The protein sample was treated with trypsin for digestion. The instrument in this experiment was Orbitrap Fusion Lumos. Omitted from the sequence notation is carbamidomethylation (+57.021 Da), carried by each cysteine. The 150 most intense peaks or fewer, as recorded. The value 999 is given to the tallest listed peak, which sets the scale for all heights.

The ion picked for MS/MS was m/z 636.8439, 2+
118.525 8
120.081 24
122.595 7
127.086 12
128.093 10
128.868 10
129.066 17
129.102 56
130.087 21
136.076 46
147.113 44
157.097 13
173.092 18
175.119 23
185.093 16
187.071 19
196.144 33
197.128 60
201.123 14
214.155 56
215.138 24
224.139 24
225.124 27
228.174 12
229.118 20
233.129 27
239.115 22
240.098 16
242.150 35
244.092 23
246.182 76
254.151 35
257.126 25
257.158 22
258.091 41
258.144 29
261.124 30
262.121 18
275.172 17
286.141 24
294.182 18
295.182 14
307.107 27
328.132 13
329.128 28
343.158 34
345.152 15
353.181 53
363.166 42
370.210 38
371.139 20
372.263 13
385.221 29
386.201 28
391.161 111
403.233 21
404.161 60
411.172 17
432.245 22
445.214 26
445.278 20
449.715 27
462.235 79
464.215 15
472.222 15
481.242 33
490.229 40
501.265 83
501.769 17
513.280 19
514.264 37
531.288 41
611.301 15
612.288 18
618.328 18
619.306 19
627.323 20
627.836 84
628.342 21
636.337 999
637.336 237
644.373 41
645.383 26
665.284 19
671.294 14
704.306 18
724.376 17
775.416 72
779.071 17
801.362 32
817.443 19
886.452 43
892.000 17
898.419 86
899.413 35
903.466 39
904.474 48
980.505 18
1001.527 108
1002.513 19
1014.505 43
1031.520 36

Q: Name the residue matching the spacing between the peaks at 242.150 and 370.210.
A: Here the gap is 128.060, a match for glutamine (Q) with its residue mass of 128.059.

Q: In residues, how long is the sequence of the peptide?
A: The peptide has 10 residues.

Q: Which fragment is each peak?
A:
147.113: y1 +K
275.172: y2 +Q
403.233: y3 +Q
531.288: y4 +Q
644.373: y5 +L
775.416: y6 +M
903.466: y7 +Q
1031.520: y8 +Q
242.150: b2 +QL
370.210: b3 +Q
129.102: y1-H2O
130.087: y1-NH3
258.144: y2-NH3
385.221: y3-H2O
386.201: y3-NH3
513.280: y4-H2O
514.264: y4-NH3
886.452: y7-NH3
1014.505: y8-NH3
224.139: b2-H2O
225.124: b2-NH3
353.181: b3-NH3
481.242: b4-NH3
611.301: b5-H2O
612.288: b5-NH3
724.376: b6-H2O
980.505: b8-H2O
214.155: a2
627.836: precursor-H2O++
628.342: precursor-H2O++ 13C

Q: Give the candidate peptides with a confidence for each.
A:
- QLQQMLQQQK (99%)